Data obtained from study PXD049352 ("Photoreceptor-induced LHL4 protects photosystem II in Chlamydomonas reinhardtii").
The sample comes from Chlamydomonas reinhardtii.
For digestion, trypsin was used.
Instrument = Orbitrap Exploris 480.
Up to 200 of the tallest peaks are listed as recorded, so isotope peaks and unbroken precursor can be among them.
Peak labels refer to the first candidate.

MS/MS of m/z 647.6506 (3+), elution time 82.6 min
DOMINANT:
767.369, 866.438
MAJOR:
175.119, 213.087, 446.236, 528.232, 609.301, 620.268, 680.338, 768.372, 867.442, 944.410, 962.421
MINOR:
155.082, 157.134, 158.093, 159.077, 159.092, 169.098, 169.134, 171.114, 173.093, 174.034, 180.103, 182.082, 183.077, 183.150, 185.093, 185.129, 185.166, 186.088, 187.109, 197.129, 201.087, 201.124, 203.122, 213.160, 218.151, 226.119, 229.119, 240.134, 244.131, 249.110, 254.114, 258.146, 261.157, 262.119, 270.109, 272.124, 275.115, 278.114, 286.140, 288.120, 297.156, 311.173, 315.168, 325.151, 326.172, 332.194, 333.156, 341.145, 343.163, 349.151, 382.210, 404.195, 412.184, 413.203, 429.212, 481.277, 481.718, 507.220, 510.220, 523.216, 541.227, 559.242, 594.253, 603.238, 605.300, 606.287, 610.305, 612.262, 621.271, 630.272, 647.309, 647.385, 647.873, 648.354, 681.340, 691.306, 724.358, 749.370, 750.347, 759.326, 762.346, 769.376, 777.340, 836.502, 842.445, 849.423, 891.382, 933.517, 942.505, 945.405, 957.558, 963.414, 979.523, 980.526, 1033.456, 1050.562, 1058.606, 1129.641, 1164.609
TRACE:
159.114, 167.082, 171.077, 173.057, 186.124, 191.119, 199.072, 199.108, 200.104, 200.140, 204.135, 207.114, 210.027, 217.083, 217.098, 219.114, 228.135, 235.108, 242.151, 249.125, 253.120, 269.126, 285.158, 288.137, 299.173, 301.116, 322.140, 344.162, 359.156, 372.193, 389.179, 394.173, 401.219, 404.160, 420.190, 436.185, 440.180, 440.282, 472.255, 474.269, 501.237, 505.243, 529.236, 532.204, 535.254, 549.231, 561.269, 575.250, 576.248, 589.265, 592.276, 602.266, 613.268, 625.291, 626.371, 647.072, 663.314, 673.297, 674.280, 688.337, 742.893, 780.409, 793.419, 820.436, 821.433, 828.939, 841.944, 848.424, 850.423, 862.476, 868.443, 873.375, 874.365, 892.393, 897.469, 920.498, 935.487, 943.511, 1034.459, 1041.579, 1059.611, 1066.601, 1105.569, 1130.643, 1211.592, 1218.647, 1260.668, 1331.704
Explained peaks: int. AI-28 (157.134) | int. NA-28 (158.093) | int. SA (159.077) | int. VS-28 (159.114) | int. VS-18 (169.098) | a2 (173.093) | b2-18 (183.077) | int. AI (185.129) | int. IV-28 (185.166) | int. NA (186.088) | int. VS (187.109) | int. AF-28 (191.119) | int. N(deam)T-18 (199.072) | b2 (201.087) | int. AY-28 (207.114) | int. IV (213.160) | int. N(deam)T (217.083) | int. AF (219.114) | int. AY (235.108) | int. VSA-18 (240.134) | a3 (244.131) | b3-18 (254.114) | int. VSA (258.146) | y2 (261.157) | int. FN (262.119) | int. AN(deam)T-18 (270.109) | b3 (272.124) | int. YN (278.114) | int. AN(deam)T (288.120) | int. NAI (299.173) | y3-17 (315.168) | int. SAY (322.140) | b4-18 (325.151) | y3 (332.194) | int. AFN (333.156) | b4 (343.163) | int. AYN (349.151) | int. AAN(deam)T (359.156) | int. AFNA (404.195) | int. AYNA (420.190) | y4-17 (429.212) | int. SAYN (436.185) | b5-18 (440.180) | y4 (446.236) | b6-18 (541.227) | b6 (559.242) | y5-17 (592.276) | y5 (609.301) | y5+i (610.305) | b7-18 (612.262) | b7-18+i (613.268) | b7 (630.272) | y6-17 (663.314) | y6 (680.338) | y6+i (681.340) | y7-17 (750.347) | b8-18 (759.326) | y7 (767.369) | y7+i (768.372) | y7+2i (769.376) | b8 (777.340) | y8-18 (848.424) | y8 (866.438) | y8+i (867.442) | y8+2i (868.443) | b9-18 (873.375) | b9-17 (874.365) | b9 (891.382) | b9+i (892.393) | b10-18 (944.410) | b10 (962.421) | y9 (979.523) | y9+i (980.526) | y10 (1050.562) | y11 (1164.609)
Candidates:
1) EAAAN(deam)TAFNAIVSAYNANK (prob. 95%)
Chemical formula: C84H129N23O30; Monoisotopic mass: 1939.9276 Da; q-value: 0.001; Protein match: Flagellar associated protein (CHLRE_02g081050v5, A0A2K3E0J7); Residues: 218-236; Species: Chlamydomonas reinhardtii; Stretches of unproven order: E1-A2, N5-T6, N18-K19